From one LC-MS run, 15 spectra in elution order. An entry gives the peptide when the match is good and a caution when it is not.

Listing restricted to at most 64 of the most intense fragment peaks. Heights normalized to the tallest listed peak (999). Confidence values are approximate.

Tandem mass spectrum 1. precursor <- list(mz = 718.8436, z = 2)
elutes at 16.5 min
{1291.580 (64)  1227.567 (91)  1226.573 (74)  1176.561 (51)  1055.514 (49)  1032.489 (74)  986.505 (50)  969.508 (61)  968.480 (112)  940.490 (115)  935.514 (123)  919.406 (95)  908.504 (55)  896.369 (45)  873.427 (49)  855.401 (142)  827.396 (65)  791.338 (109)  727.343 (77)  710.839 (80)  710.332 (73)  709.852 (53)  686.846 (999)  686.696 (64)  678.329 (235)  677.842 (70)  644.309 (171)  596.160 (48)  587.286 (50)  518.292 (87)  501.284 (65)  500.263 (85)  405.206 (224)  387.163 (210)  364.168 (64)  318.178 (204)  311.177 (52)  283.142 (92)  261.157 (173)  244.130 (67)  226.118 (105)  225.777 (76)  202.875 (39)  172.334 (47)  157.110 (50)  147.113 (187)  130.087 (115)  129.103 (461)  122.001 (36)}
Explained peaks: 147.113 y(1) +K, 261.157 y(2) +N, 318.178 y(3) +G, 405.206 y(4) +S, 518.292 y(5) +L, 387.163 b(3) +RDD, 587.286 b(5) +LS, 644.309 b(6) +G, 791.338 b(7) +M[Oxidation], 919.406 b(8) +Q, 1032.489 b(9) +L, 129.103 y(1)-H2O, 130.087 y(1)-NH3, 244.130 y(2)-NH3, 727.343 b(7)-CH4SO, 855.401 b(8)-CH4SO, 968.480 b(9)-CH4SO, 1055.514 b(10)-CH4SO, 1226.573 b(12)-CH4SO, 686.846 p-CH4SO++, 709.852 p-H2O++, 710.332 p-NH3++, 710.839 p-NH3++ isotope, 1227.567 b(12)-CH4SO isotope
Leading candidate: RDDLSGM[Oxidation]QLSGNK
Confidence: weak, 50%
Other possibilities: RDDISGM[Oxidation]QLSGNK - weak, 50%
I/L variants: identical fragment masses.

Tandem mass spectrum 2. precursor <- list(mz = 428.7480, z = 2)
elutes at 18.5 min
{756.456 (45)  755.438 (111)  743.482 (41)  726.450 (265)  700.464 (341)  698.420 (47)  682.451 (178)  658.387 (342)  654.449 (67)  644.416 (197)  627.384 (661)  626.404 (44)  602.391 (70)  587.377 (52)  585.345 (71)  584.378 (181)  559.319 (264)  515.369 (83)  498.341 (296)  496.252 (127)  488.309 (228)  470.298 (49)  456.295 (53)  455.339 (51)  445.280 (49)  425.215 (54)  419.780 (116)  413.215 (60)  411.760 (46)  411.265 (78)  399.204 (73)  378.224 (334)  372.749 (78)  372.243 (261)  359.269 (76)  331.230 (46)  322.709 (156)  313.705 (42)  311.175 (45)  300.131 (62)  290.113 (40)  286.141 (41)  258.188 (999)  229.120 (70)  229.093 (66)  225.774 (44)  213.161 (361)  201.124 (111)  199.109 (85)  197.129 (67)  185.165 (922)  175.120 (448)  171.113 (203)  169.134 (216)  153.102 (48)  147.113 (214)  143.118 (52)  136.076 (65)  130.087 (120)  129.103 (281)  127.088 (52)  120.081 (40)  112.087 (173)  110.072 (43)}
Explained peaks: 147.113 y(1) +K, 331.230 y(3) +AL, 445.280 y(4) +N, 559.319 y(5) +N, 658.387 y(6) +V, 755.438 y(7) +P, 378.224 y(7)++, 199.109 b(2) +TP, 129.103 y(1)-H2O, 130.087 y(1)-NH3, 171.113 a(2)
Leading candidate: TPVNNALK
Confidence: very strong, 99%
Precursor error: +0.0 ppm
Explained intensity: 20%

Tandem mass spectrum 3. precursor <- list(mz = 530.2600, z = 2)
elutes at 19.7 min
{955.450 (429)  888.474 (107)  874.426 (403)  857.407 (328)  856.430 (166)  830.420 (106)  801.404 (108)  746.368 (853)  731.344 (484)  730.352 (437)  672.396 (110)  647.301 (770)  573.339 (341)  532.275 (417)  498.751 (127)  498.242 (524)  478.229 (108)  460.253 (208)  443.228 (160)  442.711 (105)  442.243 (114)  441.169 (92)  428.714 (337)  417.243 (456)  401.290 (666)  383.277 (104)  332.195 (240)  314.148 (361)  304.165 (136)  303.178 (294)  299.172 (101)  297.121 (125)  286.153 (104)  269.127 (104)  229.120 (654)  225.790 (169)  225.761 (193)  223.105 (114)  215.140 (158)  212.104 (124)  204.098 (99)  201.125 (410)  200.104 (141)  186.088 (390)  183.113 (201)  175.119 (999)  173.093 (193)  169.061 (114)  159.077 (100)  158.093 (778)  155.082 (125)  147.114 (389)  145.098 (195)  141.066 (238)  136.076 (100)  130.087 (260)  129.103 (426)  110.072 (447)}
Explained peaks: 175.119 y(1) +R, 304.165 y(2) +E, 417.243 y(3) +I, 532.275 y(4) +D, 647.301 y(5) +D, 746.368 y(6) +V, 874.426 y(7) +Q, 186.088 b(2) +NA, 314.148 b(3) +Q, 856.430 y(7)-H2O, 857.407 y(7)-NH3, 428.714 y(7)-H2O++, 169.061 b(2)-NH3, 297.121 b(3)-NH3, 158.093 a(2), 286.153 a(3), 200.104 internal AQ, 201.125 internal DI-CO, 229.120 internal DI, 299.172 internal AQV
Leading candidate: NAQVDDIER
Confidence: strong, 90%
Precursor error: +5.8 ppm
Explained intensity: 49%

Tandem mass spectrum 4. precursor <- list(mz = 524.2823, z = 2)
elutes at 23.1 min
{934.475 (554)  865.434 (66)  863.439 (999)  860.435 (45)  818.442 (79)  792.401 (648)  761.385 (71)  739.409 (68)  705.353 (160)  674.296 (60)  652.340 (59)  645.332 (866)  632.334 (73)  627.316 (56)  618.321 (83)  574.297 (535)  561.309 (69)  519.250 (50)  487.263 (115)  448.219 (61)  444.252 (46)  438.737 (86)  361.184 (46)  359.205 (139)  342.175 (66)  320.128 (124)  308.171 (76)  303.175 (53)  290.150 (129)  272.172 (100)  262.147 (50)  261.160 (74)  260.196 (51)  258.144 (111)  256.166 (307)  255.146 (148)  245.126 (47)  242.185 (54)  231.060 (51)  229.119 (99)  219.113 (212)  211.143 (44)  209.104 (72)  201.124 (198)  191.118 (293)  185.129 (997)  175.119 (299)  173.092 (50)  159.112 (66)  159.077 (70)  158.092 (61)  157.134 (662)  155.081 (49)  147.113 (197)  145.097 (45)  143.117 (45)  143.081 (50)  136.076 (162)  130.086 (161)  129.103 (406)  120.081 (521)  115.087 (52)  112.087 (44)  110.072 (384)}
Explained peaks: 175.119 y(1) +R, 272.172 y(2) +P, 359.205 y(3) +S, 487.263 y(4) +Q, 574.297 y(5) +S, 645.332 y(6) +A, 792.401 y(7) +F, 863.439 y(8) +A, 934.475 y(9) +A, 185.129 b(2) +IA, 256.166 b(3) +A, 561.309 b(6) +FAS, 158.092 y(1)-NH3, 255.146 y(2)-NH3, 342.175 y(3)-NH3, 627.316 y(6)-H2O, 157.134 a(2), 115.087 internal AA-CO, 143.081 internal AA, 159.077 internal AS, 191.118 internal AF-CO, 219.113 internal AF, 290.150 internal AAF, 112.087 immonium R-NH3, 120.081 immonium F
Leading candidate: IAAFASQSPR
Confidence: very strong, 99%
Precursor error: -0.8 ppm
Explained intensity: 68%

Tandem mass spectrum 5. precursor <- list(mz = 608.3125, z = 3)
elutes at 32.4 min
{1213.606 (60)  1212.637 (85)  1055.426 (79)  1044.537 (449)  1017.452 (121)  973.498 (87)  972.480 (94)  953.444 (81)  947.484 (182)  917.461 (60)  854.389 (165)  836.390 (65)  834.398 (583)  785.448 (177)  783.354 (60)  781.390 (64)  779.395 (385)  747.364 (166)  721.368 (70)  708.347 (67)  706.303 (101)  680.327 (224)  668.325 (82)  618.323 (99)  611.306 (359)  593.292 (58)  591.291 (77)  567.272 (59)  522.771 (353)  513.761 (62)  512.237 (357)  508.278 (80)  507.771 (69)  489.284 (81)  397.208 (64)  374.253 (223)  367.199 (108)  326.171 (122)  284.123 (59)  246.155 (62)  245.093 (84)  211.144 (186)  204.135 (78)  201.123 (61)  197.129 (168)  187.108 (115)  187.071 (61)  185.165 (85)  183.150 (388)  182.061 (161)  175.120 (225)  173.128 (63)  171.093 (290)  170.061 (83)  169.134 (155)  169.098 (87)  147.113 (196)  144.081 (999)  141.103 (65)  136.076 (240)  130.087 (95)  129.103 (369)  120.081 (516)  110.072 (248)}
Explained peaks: 147.113 y(1) +K, 374.253 y(3) +AR, 489.284 y(4) +D, 618.323 y(5) +E, 747.364 y(6) +E, 834.398 y(7) +S, 947.484 y(8) +L, 1044.537 y(9) +P, 522.771 y(9)++, 1212.637 y(11) +PA, 197.129 b(2) +VP, 611.306 b(6), 779.395 b(8) +PA, 129.103 y(1)-H2O, 130.087 y(1)-NH3, 513.761 y(9)-H2O++, 593.292 b(6)-H2O, 169.134 a(2), 284.123 internal ADP, 326.171 internal PLD, 397.208 internal PLDA, 512.237 internal PLDAD
Leading candidate: VPLDADPAPLSEEDARK
Confidence: very strong, 99%
Precursor error: +2.6 ppm
Explained intensity: 43%

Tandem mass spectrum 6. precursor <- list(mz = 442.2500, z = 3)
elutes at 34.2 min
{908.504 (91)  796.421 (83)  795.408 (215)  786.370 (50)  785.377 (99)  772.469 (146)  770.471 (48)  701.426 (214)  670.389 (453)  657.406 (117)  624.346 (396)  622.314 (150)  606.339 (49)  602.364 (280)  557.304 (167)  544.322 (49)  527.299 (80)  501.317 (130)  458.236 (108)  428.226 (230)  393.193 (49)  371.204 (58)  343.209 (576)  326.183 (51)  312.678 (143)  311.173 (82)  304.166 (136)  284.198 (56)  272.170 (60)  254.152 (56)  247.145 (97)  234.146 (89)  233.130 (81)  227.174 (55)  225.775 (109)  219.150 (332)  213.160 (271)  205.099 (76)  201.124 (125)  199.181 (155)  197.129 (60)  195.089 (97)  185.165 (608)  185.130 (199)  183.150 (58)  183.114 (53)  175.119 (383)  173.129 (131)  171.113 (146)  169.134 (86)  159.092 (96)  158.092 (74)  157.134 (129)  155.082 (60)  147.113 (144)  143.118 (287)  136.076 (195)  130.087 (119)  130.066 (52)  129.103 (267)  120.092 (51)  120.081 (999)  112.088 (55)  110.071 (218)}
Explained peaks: 147.113 y(1) +K, 234.146 y(2) +S, 371.204 y(3) +H, 428.226 y(4) +G, 527.299 y(5) +V, 624.346 y(6) +P, 312.678 y(6)++, 795.408 y(8) +GN, 908.504 y(9) +I, 247.145 b(2) +VF, 304.166 b(3) +G, 129.103 y(1)-H2O, 130.087 y(1)-NH3, 606.339 y(6)-H2O, 219.150 a(2), 254.152 internal PVG, 284.198 internal GII, 311.173 internal NPV, 110.071 immonium H, 120.081 immonium F
Leading candidate: VFGIIGNPVGHSK
Confidence: very strong, 99%
Precursor error: -1.3 ppm
Explained intensity: 37%

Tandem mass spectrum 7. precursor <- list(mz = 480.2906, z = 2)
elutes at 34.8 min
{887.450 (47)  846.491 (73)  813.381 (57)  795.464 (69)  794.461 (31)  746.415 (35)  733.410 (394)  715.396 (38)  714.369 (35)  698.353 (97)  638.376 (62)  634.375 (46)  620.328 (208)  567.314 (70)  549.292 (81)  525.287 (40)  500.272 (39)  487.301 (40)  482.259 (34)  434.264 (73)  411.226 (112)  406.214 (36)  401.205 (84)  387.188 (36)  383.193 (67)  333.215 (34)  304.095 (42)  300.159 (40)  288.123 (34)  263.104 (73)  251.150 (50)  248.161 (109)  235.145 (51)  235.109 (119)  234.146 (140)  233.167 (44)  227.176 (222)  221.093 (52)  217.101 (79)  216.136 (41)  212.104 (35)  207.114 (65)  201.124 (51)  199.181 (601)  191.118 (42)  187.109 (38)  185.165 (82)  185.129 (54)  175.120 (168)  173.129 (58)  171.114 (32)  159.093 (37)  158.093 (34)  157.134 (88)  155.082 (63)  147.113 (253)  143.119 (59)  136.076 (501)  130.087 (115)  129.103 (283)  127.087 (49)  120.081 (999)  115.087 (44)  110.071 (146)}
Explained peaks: 147.113 y(1) +K, 234.146 y(2) +S, 333.215 y(3) +V, 434.264 y(4) +T, 549.292 y(5) +D, 620.328 y(6) +A, 733.410 y(7) +L, 846.491 y(8) +L, 227.176 b(2) +LL, 129.103 y(1)-H2O, 130.087 y(1)-NH3, 216.136 y(2)-H2O, 715.396 y(7)-H2O, 795.464 b(8)-H2O, 199.181 a(2), 300.159 internal LAD, 387.188 internal ADTV, 401.205 internal LADT
Leading candidate: LLLADTVSK
Confidence: very strong, 99%
Precursor error: -3.4 ppm
Explained intensity: 40%
Likely also present: FDMGVYTK (2+, m/z 480.73): 248.161 y(2), 263.104 b(2), 411.226 y(3), 567.314 y(5), 698.353 y(6), 813.381 y(7)

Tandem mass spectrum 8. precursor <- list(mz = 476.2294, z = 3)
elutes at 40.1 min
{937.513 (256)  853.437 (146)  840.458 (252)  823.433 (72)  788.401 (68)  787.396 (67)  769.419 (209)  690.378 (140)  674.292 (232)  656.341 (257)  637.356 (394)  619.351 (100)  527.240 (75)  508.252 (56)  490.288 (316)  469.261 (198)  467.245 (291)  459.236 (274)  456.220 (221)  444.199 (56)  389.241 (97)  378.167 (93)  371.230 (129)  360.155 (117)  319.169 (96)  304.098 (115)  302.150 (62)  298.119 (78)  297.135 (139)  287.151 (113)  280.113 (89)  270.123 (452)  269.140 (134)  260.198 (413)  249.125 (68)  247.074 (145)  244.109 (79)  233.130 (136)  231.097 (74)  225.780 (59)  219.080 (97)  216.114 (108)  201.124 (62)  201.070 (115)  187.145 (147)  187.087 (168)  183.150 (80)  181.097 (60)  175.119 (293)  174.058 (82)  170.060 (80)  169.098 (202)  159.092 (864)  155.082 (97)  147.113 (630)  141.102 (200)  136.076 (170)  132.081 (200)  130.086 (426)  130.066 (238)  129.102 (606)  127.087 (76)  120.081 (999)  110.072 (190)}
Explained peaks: 147.113 y(1) +K, 456.220 y(4) +HGD, 656.341 y(6) +SI, 769.419 y(7) +L, 840.458 y(8) +A, 937.513 y(9) +P, 469.261 y(9)++, 247.074 b(2) +MD, 304.098 b(3) +G, 129.102 y(1)-H2O, 130.086 y(1)-NH3, 823.433 y(8)-NH3, 219.080 a(2), 110.072 immonium H, 159.092 immonium W
Leading candidate: MDGWPALSIHGDK
Confidence: very strong, 99%
Precursor error: -3.3 ppm
Explained intensity: 36%

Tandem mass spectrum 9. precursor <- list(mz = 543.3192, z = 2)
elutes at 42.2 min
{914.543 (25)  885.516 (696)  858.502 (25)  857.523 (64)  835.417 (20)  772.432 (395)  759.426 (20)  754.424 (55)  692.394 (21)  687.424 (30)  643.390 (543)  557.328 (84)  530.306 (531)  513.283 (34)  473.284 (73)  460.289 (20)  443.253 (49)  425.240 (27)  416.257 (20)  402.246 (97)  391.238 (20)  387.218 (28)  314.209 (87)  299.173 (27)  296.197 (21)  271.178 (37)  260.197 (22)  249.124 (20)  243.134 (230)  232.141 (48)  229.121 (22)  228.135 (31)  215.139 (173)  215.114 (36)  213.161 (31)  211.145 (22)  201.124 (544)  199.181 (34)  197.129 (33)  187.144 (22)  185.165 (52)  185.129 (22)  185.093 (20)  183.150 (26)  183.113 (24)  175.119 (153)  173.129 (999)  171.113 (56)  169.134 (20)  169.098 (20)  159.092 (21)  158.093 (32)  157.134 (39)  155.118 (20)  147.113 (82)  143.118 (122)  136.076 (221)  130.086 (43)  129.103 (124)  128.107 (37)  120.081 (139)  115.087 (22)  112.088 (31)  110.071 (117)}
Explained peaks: 175.119 y(1) +R, 232.141 y(2) +G, 402.246 y(4) +GI, 473.284 y(5) +A, 530.306 y(6) +G, 643.390 y(7) +L, 772.432 y(8) +E, 885.516 y(9) +L, 201.124 b(2) +TV, 314.209 b(3) +L, 443.253 b(4) +E, 158.093 y(1)-NH3, 215.114 y(2)-NH3, 513.283 y(6)-NH3, 754.424 y(8)-H2O, 183.113 b(2)-H2O, 296.197 b(3)-H2O, 425.240 b(4)-H2O, 173.129 a(2), 143.118 internal LG-CO, 171.113 internal LG, 185.165 internal VL-CO, 213.161 internal VL, 215.139 internal LE-CO, 228.135 internal GIG, 243.134 internal LE, 299.173 internal LGAG, 112.088 immonium R-NH3
Leading candidate: TVLELGAGIGR
Confidence: very strong, 99%
Precursor error: -0.2 ppm
Explained intensity: 77%

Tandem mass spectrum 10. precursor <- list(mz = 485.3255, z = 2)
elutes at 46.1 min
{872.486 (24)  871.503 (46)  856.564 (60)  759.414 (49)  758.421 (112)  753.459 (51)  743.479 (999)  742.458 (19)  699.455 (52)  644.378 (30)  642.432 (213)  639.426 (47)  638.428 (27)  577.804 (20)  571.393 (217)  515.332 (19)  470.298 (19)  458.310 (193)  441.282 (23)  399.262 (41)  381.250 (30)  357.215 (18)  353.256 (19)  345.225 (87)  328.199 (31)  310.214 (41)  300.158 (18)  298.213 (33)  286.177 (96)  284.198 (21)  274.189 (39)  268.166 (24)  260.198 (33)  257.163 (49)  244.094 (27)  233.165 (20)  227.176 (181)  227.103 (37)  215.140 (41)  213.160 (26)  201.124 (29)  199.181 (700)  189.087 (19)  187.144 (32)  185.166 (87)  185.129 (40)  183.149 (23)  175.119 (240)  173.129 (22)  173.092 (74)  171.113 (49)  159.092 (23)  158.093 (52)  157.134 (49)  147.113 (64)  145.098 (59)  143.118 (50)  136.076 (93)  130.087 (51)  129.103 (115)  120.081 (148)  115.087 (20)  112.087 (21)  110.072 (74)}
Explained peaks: 175.119 y(1) +R, 274.189 y(2) +V, 345.225 y(3) +A, 458.310 y(4) +I, 571.393 y(5) +I, 642.432 y(6) +A, 743.479 y(7) +T, 856.564 y(8) +I, 227.176 b(2) +LI, 399.262 b(4) +TA, 158.093 y(1)-NH3, 257.163 y(2)-NH3, 328.199 y(3)-NH3, 441.282 y(4)-NH3, 310.214 b(3)-H2O, 381.250 b(4)-H2O, 199.181 a(2), 143.118 internal AV-CO, 145.098 internal TA-CO, 157.134 internal AI-CO, 171.113 internal AV, 173.092 internal TA, 185.129 internal AI, 187.144 internal IT-CO, 215.140 internal IT, 268.166 internal ITA-H2O, 284.198 internal IAV, 286.177 internal ITA, 298.213 internal AII, 112.087 immonium R-NH3
Leading candidate: LITAIIAVR
Confidence: very strong, 99%
Precursor error: -1.9 ppm
Explained intensity: 72%

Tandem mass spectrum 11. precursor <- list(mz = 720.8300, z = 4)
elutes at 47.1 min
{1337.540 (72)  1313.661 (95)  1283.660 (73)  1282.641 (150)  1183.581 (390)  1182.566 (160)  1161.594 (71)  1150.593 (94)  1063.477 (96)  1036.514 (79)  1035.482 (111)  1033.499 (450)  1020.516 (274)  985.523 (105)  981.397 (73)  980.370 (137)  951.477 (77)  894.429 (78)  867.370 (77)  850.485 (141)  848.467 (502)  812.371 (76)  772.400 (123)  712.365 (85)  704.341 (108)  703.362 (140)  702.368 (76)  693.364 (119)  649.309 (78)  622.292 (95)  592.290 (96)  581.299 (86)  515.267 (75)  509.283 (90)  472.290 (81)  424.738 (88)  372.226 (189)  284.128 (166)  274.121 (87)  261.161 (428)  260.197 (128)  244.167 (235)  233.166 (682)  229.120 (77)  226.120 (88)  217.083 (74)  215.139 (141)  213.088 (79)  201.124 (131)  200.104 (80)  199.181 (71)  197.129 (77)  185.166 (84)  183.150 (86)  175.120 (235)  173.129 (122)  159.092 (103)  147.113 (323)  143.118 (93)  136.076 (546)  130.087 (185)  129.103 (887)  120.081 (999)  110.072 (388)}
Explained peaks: 175.120 y(1) +R, 472.290 y(4) +SIP, 1033.499 y(9), 1161.594 y(10) +K, 581.299 y(10)++, 772.400 y(14)++, 515.267 y(14)+++, 894.429 y(16)++ +ED, 980.370 b(7), 1337.540 b(10) +IED, 274.121 a(2), 136.076 immonium Y, 159.092 immonium W
Leading candidate: DWDDREYIEDPDAVKPEGYDSIPR
Confidence: strong, 90%
Precursor error: +0.8 ppm
Explained intensity: 19%
Likely also present: FLLTSTSEVYGDPLEHPQK (3+, m/z 721.03): 147.113 y(1), 261.161 b(2), 372.226 y(3), 509.283 y(4), 848.467 y(7), 1020.516 y(9), 1183.581 y(10), 1282.641 y(11)

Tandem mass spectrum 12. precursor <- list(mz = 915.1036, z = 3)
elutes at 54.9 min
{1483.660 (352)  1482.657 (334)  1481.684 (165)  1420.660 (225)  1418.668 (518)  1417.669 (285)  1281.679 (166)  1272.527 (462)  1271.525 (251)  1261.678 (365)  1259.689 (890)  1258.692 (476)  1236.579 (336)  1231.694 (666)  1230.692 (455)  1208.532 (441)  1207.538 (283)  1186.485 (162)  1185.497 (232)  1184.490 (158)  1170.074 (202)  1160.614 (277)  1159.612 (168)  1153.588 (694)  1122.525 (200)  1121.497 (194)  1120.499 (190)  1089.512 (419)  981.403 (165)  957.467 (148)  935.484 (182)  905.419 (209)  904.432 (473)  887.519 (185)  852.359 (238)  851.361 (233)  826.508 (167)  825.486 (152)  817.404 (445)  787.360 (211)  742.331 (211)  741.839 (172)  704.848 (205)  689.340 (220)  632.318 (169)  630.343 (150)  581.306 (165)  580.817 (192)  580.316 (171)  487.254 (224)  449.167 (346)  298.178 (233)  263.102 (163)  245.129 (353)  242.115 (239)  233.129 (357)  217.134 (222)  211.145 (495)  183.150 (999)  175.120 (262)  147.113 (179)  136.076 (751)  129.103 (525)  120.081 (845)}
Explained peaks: 147.113 y(1) +K, 632.318 y(5), 689.340 y(6) +G, 817.404 y(8) +GA, 904.432 y(9) +S, 1089.512 y(11) +GQ, 1236.579 y(12) +F, 1170.074 y(22)++, 242.115 b(3) +SGP, 935.484 b(9), 129.103 y(1)-H2O, 120.081 immonium F, 136.076 immonium Y
Leading candidate: SGPYGGIFRPDNFVFGQSGAGNNWAK
Confidence: strong, 90%
Precursor error: -1.8 ppm
Explained intensity: 25%

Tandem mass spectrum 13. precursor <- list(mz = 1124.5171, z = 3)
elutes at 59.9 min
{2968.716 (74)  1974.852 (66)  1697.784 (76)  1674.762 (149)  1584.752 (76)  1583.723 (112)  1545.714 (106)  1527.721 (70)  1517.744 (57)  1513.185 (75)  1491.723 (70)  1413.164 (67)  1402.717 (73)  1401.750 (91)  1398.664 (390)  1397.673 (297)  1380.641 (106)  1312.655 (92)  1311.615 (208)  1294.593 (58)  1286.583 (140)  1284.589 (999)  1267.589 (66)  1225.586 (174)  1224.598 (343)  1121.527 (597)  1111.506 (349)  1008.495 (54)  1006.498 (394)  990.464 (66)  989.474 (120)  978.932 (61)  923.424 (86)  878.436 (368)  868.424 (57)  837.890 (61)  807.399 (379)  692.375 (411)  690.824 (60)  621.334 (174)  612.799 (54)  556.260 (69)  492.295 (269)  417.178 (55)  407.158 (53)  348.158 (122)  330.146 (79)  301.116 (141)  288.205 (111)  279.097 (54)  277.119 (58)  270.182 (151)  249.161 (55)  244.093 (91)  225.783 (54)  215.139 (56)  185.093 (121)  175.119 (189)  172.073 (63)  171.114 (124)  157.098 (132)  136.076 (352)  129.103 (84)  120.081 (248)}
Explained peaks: 175.119 y(1) +R, 288.205 y(2) +I, 492.295 y(4) +GF, 621.334 y(5) +E, 692.375 y(6) +A, 807.399 y(7) +D, 878.436 y(8) +A, 1006.498 y(9) +Q, 1121.527 y(10) +D, 1284.589 y(11) +Y, 1397.673 y(12) +I, 1583.723 y(14) +GE, 1697.784 y(15) +N, 185.093 b(2) +SP, 348.158 b(3) +Y, 1111.506 b(9), 556.260 b(9)++, 1224.598 b(10) +I, 612.799 b(10)++, 1311.615 b(11) +S, 1398.664 b(12) +S, 1545.714 b(13) +F, 1674.762 b(14) +E, 837.890 b(14)++, 923.424 b(16)++ +NG, 1974.852 b(17) +E, 989.474 y(9)-NH3, 330.146 b(3)-H2O, 417.178 b(4)-H2O, 1294.593 b(11)-NH3, 1380.641 b(12)-H2O, 690.824 b(12)-H2O++, 1527.721 b(13)-H2O, 978.932 b(17)-H2O++, 157.098 a(2), 172.073 internal NG, 244.093 internal EN, 277.119 internal FE, 279.097 internal YD, 301.116 internal ENG, 407.158 internal YDQ, 120.081 immonium F, 136.076 immonium Y
Leading candidate: SPYSLYREDISSFENGEIYDQADAEGFIR
Confidence: very strong, 99%
Precursor error: +0.9 ppm
Explained intensity: 83%

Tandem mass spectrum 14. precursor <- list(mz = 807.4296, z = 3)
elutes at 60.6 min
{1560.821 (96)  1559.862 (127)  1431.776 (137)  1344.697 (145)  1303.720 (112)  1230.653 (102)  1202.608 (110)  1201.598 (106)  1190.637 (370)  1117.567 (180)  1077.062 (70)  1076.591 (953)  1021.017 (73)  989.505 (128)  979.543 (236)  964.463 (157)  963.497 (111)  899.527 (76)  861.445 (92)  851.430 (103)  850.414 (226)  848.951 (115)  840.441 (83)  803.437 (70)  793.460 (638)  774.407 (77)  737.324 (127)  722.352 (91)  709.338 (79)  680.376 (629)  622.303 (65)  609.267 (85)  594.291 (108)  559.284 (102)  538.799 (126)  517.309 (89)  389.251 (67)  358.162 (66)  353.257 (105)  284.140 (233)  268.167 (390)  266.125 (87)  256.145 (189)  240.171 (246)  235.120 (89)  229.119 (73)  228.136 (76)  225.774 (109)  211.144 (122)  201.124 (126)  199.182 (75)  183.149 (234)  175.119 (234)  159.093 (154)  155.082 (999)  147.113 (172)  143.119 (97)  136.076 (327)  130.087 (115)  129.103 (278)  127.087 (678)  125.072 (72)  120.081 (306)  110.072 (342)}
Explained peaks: 175.119 y(1) +R, 389.251 y(3) +IT, 517.309 y(4) +Q, 680.376 y(5) +Y, 793.460 y(6) +I, 979.543 y(7) +W, 1076.591 y(8) +P, 538.799 y(8)++, 1190.637 y(9) +N, 1303.720 y(10) +I, 1431.776 y(11) +Q, 848.951 y(13)++ +HQ, 1077.062 y(17)++, 155.082 b(2) +GP, 268.167 b(3) +I, 861.445 b(8), 989.505 b(9) +Q, 1117.567 b(10) +Q, 559.284 b(10)++, 1230.653 b(11) +I, 1344.697 b(12) +N, 840.441 y(13)-NH3++, 127.087 a(2), 240.171 a(3), 183.149 internal PI-CO, 201.124 internal LD-CO, 211.144 internal PI, 228.136 internal IN, 229.119 internal LD, 256.145 internal PW-CO, 266.125 internal HQ, 284.140 internal PW, 358.162 internal LDE, 110.072 immonium H, 136.076 immonium Y, 159.093 immonium W
Leading candidate: GPILDEVHQQINPWIYQITR
Confidence: very strong, 99%
Precursor error: +0.9 ppm
Explained intensity: 73%

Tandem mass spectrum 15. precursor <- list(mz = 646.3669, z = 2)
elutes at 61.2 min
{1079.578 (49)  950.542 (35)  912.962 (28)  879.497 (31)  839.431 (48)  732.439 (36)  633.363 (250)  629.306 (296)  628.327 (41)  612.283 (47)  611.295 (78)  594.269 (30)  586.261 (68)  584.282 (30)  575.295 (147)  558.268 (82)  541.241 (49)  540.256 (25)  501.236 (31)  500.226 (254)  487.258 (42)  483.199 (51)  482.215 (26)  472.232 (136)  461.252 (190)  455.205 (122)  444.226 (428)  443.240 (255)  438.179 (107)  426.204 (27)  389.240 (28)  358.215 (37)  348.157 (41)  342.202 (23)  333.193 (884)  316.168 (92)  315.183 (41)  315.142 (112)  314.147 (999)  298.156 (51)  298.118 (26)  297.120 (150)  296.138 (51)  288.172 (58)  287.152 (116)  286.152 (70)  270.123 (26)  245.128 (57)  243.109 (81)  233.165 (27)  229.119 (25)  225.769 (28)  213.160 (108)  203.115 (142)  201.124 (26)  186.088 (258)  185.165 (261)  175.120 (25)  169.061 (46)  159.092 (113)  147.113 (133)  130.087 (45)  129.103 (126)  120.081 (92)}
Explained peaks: 147.113 y(1) +K, 389.240 y(3) +LE, 633.363 y(5) +PF, 732.439 y(6) +V, 879.497 y(7) +F, 950.542 y(8) +A, 1079.578 y(9) +E, 213.160 b(2) +LV, 342.202 b(3) +E, 129.103 y(1)-H2O, 130.087 y(1)-NH3, 185.165 a(2), 120.081 immonium F
Leading candidate: LVEAFVPFLEK
Confidence: strong, 90%
Precursor error: -2.4 ppm
Explained intensity: 16%

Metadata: The material is from Triticum aestivum. Protoplasts harvested 16 h after transfection, lysed, immunoprecipitated on beads, glycine elution; SDS lysis, overnight trypsin digestion, C18 desalting; nanoLC (Easy nLC) Q Exactive LC-MS/MS, data-dependent acquisition. Recorded for this sample: material: protoplasts; genotype: transient expression of TaSGT1-GFP; treatment: bait TaSGT1-GFP; time: 16 h after transfection; extract: immunoprecipitation eluate. For digestion, trypsin was used. Acquired with HCD fragmentation.